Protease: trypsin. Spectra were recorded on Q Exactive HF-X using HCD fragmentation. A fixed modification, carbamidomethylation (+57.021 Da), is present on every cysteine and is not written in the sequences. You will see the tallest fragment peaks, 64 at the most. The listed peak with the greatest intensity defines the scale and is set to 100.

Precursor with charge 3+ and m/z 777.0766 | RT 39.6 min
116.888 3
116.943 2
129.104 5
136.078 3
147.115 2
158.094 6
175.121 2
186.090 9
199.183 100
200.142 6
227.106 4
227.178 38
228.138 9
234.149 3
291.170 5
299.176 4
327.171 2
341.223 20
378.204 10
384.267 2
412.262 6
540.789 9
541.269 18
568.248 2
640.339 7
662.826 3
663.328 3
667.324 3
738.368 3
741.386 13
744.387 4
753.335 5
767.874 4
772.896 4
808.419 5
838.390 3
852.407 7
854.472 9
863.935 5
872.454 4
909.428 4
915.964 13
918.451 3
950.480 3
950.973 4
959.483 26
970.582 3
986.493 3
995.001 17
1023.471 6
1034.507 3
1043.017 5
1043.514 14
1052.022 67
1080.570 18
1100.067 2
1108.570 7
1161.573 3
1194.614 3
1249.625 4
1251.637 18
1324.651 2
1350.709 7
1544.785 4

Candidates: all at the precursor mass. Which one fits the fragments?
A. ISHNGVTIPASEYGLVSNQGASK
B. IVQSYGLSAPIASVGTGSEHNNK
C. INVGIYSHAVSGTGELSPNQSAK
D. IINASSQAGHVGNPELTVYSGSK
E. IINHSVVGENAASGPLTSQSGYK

D, that is, IINASSQAGHVGNPELTVYSGSK. Matched b and y ions stand at 3 for A, 4 for B, 3 for C, 27 for D and 6 for E.

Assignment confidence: almost certain, 99%
Peak annotations:
y1-H2O+	129.104
immonium Y	136.078
y1+	147.115
int(NA-CO)	158.094
int(NA)	186.090
a2+	199.183
int(IN-CO)	200.142
int(PE)	227.106
b2+	227.178
int(IN)	228.138
y2+	234.149
y3+	291.170
int(INA)	299.176
b3+	341.223
y4+	378.204
a4+	384.267
b4+	412.262
y10++	540.789
y5+	541.269
y6+	640.339
b15++	738.368
y7+	741.386
y14++	744.387
y15++	772.896
y16++	808.419
y8+	854.472
y17-NH3++	863.935
y17++	872.454
y18++	915.964
y19-H2O++	950.480
y19-NH3++	950.973
y19++	959.483
y20-NH3++	986.493
y20++	995.001
y21-H2O++	1043.017
y21-NH3++	1043.514
y21++	1052.022
y10+	1080.570
y22++	1108.570
y11+	1194.614
y12+	1251.637
y13+	1350.709
y15+	1544.785